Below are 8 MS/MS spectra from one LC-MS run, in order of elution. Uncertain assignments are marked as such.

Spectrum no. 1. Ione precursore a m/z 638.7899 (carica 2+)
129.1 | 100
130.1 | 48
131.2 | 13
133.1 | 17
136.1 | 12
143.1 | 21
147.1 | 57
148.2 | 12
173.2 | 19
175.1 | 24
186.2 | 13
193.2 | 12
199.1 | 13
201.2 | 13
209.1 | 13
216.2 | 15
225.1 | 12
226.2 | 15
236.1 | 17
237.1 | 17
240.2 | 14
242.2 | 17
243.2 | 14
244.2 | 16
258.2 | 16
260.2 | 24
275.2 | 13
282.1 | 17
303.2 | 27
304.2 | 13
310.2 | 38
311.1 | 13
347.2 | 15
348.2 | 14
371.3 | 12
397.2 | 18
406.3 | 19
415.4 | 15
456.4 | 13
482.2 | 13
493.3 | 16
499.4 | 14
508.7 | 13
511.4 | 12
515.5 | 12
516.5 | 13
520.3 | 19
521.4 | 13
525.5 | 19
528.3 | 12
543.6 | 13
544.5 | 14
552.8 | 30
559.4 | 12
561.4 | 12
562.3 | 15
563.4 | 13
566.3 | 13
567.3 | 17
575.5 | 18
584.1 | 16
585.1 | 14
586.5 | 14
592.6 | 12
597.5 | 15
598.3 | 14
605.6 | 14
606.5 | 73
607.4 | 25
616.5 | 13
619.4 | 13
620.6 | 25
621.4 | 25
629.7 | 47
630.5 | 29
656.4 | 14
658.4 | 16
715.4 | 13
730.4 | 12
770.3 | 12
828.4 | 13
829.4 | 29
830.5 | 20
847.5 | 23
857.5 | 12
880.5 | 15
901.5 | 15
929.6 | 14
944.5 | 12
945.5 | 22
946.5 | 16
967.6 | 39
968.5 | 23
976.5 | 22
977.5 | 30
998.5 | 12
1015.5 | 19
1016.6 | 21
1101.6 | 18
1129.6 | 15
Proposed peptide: [+57.0215]-DHSNFVNC[+57.0215]VK (confidence 85%)
Cleavages seen: 8 of 9
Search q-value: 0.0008
Fragment matches: 147.1: y1 | 406.3: y3 | 520.3: y4 | 619.4: y5 | 880.5: y7 | 967.6: y8 | 173.2: b1 | 310.2: b2 | 397.2: b3 | 511.4: b4 | 658.4: b5 | 129.1: y1-H2O | 493.3: b4-H2O | 282.1: a2 | 629.7: parent-H2O++ | 968.5: y8 13C

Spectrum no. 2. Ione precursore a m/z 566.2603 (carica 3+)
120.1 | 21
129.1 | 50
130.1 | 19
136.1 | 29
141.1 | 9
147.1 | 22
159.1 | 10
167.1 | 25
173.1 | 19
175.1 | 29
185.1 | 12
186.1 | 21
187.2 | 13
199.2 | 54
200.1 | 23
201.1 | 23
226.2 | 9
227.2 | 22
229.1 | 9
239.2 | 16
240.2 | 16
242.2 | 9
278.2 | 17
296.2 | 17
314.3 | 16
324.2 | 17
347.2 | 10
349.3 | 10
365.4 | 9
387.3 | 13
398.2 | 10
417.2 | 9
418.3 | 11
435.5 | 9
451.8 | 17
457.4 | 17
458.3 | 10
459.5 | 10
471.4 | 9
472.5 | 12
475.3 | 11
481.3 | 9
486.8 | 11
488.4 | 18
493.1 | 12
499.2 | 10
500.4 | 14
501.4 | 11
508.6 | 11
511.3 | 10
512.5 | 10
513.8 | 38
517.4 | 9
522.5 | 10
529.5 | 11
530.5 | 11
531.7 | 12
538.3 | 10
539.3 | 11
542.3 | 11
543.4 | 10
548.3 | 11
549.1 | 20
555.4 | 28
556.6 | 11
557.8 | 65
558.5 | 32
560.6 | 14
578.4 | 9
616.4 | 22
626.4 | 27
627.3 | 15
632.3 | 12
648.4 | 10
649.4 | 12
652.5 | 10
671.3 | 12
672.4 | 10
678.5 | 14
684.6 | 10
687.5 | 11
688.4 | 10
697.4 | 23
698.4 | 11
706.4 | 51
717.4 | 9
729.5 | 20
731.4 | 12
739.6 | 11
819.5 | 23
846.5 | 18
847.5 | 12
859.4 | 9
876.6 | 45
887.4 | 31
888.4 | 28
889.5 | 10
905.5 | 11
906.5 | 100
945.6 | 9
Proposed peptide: H[+57.0215]EAFETDLAAHQDR (confidence 35%); else [+57.0215]-HEAFETDLAAHQDR (confidence 25%); else HE[+57.0215]AFETDLAAHQDR (confidence 10%)
Same sequence; the site is what is uncertain.
Fragment matches (top candidate): 175.1: y1 | 418.3: y3 | 555.4: y4 | 626.4: y5 | 697.4: y6 | 513.8: y9++ | 578.4: y10++ | 687.5: y12++ | 324.2: b2 | 542.3: b4 | 671.3: b5 | 887.4: b7 | 538.3: y4-NH3 | 296.2: a2 | 120.1: immonium F | 627.3: y5 13C | 698.4: y6 13C

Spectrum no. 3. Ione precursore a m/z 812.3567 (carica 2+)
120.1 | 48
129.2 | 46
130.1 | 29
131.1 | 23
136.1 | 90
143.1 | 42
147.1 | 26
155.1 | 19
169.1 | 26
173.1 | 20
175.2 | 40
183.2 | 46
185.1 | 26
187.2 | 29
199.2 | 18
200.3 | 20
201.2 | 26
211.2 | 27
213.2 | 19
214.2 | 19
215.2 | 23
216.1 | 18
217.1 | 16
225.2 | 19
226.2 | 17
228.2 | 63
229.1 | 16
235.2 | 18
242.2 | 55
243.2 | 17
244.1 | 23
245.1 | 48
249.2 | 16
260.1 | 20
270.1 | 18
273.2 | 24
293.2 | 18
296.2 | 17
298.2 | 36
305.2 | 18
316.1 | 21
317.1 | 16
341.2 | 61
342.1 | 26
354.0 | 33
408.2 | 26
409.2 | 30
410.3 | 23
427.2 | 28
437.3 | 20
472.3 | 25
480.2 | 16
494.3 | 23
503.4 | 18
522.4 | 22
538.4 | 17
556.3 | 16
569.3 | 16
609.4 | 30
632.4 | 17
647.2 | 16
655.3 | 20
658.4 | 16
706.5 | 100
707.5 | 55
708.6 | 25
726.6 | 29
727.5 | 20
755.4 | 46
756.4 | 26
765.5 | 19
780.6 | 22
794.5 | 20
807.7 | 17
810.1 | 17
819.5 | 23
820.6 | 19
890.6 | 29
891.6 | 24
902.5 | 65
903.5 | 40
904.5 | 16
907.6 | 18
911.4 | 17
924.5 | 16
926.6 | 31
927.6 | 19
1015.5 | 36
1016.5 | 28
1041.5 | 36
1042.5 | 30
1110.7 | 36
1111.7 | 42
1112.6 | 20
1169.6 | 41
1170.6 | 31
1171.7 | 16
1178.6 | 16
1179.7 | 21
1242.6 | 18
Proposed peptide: EADEYIFTC[+57.0215]FEAK with an M+1 precursor (confidence 99%)
Cleavages seen: 8 of 12
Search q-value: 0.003
Fragment matches: 147.1: y1 | 494.3: y4 | 755.4: y6 | 902.5: y7 | 1015.5: y8 | 1178.6: y9 | 201.2: b2 | 316.1: b3 | 129.2: y1-H2O | 200.3: y2-H2O | 183.2: b2-H2O | 298.2: b3-H2O | 427.2: b4-H2O | 173.1: a2 | 120.1: immonium F | 136.1: immonium Y | 756.4: y6 13C | 903.5: y7 13C | 1016.5: y8 13C

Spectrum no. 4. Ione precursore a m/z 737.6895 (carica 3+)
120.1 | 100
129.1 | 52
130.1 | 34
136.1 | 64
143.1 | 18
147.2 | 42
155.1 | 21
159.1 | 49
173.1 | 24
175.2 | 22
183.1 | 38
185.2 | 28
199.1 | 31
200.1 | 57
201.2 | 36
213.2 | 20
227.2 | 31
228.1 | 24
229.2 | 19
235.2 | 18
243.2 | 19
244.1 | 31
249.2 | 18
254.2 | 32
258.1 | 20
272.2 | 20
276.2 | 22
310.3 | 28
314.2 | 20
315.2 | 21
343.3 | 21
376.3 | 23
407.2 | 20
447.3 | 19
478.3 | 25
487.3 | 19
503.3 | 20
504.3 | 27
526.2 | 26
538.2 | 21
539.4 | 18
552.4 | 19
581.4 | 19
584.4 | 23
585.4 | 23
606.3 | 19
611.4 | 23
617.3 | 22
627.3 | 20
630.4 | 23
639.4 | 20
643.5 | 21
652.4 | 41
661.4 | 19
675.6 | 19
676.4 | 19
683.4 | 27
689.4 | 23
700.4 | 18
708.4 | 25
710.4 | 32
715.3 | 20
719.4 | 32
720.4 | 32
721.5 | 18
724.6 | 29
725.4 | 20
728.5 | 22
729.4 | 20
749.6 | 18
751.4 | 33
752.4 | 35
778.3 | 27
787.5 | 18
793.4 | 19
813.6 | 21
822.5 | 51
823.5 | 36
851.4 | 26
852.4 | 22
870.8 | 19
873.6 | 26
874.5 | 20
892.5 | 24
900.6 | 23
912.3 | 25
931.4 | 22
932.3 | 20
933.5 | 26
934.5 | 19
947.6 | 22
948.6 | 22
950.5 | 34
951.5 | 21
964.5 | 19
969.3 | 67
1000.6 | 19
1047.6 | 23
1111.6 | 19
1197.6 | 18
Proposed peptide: KEEVHALSGPNEFAEFYSR with an M+1 precursor (confidence 45%)
Fragment matches: 175.2: y1 | 630.4: y10++ | 258.1: b2 | 407.2: y3-H2O | 606.3: b5-NH3 | 244.1: b4++ or y2-H2O | 120.1: immonium F | 136.1: immonium Y

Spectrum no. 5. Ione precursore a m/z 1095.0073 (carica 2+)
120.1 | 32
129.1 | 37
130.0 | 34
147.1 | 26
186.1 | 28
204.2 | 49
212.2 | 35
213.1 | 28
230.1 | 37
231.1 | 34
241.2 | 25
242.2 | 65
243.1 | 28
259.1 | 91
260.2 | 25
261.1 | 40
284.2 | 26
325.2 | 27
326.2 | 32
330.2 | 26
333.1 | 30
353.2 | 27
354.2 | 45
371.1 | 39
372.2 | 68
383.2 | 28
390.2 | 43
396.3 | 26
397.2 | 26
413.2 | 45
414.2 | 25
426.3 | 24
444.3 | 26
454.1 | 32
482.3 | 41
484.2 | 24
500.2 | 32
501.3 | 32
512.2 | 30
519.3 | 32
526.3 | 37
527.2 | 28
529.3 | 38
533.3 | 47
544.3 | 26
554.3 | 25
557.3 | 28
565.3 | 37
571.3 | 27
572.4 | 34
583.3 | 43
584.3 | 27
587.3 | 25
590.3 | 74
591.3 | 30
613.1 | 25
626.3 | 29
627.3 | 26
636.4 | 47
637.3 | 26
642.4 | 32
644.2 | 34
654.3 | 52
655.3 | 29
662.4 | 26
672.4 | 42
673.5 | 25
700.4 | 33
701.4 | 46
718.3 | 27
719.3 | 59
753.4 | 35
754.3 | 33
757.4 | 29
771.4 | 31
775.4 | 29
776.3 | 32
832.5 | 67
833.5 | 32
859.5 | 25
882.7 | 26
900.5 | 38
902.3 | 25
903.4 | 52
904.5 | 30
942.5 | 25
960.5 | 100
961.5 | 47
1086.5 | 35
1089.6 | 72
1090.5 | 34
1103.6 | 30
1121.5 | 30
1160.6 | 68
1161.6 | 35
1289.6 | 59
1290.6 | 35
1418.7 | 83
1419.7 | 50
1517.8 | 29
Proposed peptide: EELQTAVEEAEGALEAEE[+57.0215]GK (confidence 40%); else EELQTAVEEAEGALEAE[+57.0215]EGK (confidence 30%)
Same sequence; the site is what is uncertain.
Fragment matches (top candidate): 147.1: y1 | 204.2: y2 | 390.2: y3 | 519.3: y4 | 590.3: y5 | 719.3: y6 | 832.5: y7 | 903.4: y8 | 960.5: y9 | 1089.6: y10 | 1160.6: y11 | 1289.6: y12 | 1418.7: y13 | 1517.8: y14 | 259.1: b2 | 372.2: b3 | 500.2: b4 | 672.4: b6 | 771.4: b7 | 900.5: b8 | 129.1: y1-H2O | 186.1: y2-H2O | 942.5: y9-H2O | 241.2: b2-H2O | 354.2: b3-H2O | 482.3: b4-H2O | 583.3: b5-H2O | 654.3: b6-H2O | 753.4: b7-H2O | 591.3: y5 13C | 833.5: y7 13C | 904.5: y8 13C | 961.5: y9 13C | 1090.5: y10 13C | 1161.6: y11 13C | 1290.6: y12 13C | 1419.7: y13 13C

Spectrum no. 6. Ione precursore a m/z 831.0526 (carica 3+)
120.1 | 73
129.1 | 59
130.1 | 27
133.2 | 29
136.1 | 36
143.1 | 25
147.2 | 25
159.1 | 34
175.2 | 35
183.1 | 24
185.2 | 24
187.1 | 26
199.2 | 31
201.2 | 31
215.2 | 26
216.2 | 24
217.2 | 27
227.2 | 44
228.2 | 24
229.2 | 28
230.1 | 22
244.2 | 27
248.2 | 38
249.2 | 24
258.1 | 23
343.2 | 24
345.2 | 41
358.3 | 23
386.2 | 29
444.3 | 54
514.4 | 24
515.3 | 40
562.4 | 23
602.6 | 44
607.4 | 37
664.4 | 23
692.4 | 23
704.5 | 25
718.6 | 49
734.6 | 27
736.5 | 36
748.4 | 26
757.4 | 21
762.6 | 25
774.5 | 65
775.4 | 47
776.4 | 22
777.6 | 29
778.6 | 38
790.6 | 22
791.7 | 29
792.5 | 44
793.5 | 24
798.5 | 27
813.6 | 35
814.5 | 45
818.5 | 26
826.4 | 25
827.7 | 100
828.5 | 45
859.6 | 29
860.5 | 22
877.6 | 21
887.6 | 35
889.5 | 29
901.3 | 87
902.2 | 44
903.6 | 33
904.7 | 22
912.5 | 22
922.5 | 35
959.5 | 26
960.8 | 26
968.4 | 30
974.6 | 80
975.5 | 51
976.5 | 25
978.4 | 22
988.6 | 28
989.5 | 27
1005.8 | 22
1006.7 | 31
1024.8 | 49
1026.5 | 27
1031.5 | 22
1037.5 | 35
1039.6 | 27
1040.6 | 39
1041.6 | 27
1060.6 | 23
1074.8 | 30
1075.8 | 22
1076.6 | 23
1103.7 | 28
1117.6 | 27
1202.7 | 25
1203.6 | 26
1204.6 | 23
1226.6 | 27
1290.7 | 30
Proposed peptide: no peptide assigned

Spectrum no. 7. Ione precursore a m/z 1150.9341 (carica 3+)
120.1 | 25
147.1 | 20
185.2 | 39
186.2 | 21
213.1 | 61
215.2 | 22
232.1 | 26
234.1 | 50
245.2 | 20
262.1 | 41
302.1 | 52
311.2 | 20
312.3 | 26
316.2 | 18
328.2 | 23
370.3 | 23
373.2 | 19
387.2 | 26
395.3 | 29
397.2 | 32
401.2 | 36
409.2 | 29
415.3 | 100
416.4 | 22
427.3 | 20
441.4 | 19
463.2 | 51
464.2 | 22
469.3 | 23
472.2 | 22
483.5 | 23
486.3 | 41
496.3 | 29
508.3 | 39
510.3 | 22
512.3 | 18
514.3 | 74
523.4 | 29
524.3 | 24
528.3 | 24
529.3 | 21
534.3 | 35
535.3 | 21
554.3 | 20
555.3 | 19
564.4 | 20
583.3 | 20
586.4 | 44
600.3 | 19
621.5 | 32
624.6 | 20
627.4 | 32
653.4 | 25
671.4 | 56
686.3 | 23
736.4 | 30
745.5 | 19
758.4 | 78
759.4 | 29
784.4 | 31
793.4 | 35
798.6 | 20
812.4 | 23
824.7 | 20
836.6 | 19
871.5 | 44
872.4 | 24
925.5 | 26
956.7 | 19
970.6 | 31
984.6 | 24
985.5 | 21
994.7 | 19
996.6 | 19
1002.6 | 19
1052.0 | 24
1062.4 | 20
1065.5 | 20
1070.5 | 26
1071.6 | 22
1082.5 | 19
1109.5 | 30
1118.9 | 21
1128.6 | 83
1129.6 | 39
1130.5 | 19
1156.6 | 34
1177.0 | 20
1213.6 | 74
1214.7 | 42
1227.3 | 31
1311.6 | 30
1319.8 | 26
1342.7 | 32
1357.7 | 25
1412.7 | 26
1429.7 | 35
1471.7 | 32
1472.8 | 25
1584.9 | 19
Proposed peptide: VLSDVLGQANTGGVLNTLLLNNDGSILSHAGSGDK with an M+1 precursor (confidence 95%)
Cleavages seen: 21 of 34
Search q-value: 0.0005
Fragment matches: 147.1: y1 | 262.1: y2 | 463.2: y5 | 232.1: y5++ | 534.3: y6 | 671.4: y7 | 758.4: y8 | 871.5: y9 | 984.6: y10 | 1071.6: y11 | 1128.6: y12 | 1357.7: y14 | 1471.7: y15 | 736.4: y15++ | 1584.9: y16 | 956.7: y19++ | 1177.0: y24++ | 1227.3: y25++ | 1319.8: y27++ | 213.1: b2 | 415.3: b4 | 514.3: b5 | 627.4: b6 | 812.4: b8 | 245.2: y2-NH3 | 397.2: b4-H2O | 496.3: b5-H2O | 185.2: a2 | 387.2: a4 | 1070.5: y21++ or a11 | 416.4: b4 13C | 759.4: y8 13C | 872.4: y9 13C | 1129.6: y12 13C | 1472.8: y15 13C

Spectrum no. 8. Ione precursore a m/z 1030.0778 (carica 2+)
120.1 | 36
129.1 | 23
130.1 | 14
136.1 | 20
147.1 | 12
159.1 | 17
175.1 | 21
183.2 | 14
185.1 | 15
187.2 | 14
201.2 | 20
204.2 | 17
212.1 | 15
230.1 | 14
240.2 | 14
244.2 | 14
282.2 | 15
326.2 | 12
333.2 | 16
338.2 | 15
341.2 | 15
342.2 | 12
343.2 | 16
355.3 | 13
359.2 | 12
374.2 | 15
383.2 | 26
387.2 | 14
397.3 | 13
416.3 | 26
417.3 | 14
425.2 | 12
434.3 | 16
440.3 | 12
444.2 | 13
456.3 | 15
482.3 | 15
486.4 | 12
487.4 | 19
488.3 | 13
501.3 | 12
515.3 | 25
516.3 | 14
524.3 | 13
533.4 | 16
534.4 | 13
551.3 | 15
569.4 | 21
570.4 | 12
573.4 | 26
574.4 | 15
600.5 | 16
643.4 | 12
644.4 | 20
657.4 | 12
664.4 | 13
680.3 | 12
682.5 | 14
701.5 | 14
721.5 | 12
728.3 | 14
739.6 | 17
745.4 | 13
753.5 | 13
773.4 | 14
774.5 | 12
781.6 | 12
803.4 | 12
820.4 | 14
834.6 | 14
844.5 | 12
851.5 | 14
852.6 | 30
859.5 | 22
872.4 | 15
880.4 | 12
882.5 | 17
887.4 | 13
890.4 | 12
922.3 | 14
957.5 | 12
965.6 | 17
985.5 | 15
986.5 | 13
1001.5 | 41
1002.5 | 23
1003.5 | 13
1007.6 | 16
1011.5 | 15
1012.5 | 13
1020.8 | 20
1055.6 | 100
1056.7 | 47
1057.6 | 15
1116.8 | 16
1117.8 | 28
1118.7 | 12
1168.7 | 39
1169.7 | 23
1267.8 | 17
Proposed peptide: GFQTVEEVLPVGTTLLGIGK with an M+1 precursor (confidence 99%)
Cleavages seen: 14 of 19
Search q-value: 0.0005
Fragment matches: 147.1: y1 | 204.2: y2 | 374.2: y4 | 487.4: y5 | 600.5: y6 | 701.5: y7 | 859.5: y9 | 1055.6: y11 | 1168.7: y12 | 1267.8: y13 | 1001.5: y19++ | 333.2: b3 | 434.3: b4 | 533.4: b5 | 890.4: b8 | 1003.5: b9 | 129.1: y1-H2O | 515.3: b5-H2O | 644.4: b6-H2O | 773.4: b7-H2O | 872.4: b8-H2O | 985.5: b9-H2O | 187.2: y2-NH3 or b2-H2O | 1020.8: parent-H2O++ | 120.1: immonium F | 1056.7: y11 13C | 1169.7: y12 13C

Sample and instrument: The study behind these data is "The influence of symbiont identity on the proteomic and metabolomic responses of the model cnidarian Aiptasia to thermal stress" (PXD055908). Sample organism: Exaiptasia diaphana. Sample conditions: material: host tissue fraction (symbionts removed). Proteins were digested with trypsin. Measured on Orbitrap Fusion Lumos (HCD). Fragment m/z values are accurate only to about 0.5.